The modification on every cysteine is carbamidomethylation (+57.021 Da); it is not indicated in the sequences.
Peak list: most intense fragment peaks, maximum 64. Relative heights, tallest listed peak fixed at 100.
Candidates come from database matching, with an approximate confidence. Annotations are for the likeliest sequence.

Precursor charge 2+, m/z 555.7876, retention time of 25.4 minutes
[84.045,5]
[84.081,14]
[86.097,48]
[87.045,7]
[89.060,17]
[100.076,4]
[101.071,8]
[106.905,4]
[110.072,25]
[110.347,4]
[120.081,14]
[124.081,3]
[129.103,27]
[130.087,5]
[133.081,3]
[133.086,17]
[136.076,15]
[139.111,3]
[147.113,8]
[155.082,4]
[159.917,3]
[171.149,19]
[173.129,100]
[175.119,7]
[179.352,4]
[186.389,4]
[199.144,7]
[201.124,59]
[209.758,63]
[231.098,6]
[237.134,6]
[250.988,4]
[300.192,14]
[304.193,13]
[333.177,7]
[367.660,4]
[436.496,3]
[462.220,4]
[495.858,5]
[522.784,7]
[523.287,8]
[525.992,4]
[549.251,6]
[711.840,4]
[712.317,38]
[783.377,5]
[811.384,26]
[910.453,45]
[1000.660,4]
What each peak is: y1 147.113, y3 333.177, y4 462.220, y5 549.251, y6 712.317, y7 811.384, y8 910.453, b2 201.124, b3 300.192, y1-H2O 129.103, y1-NH3 130.087, a2 173.129, int(VV-CO) 171.149, int(VV) 199.144, E-H2O immonium 84.045, K-NH3 immonium 84.081, Y immonium 136.076
Sequences that fit:
* TVVVYSEADK | almost certain
PTMs: none | Monoisotopic mass: 1109.5605 Da | Error: +0.2 ppm | Matched intensity: 56% | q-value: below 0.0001 | Protein match: Biotin carboxylase (accC2, Q0K6X4) | Position in protein: 28-37 | Taxon: Cupriavidus necator

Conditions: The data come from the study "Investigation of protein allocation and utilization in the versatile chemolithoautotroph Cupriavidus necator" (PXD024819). Taxonomy: Cupriavidus necator H16. Conditions of this sample: strain: H16 (DSM 428); genome: GCA_000009285.2; material: whole cells; setting: chemostat steady state; medium: minimal medium, ammonium limitation (fructose carbon source); dilution rate: 0.25 per hour. Protease used: trypsin. Which instrument and fragmentation? Q Exactive HF and HCD.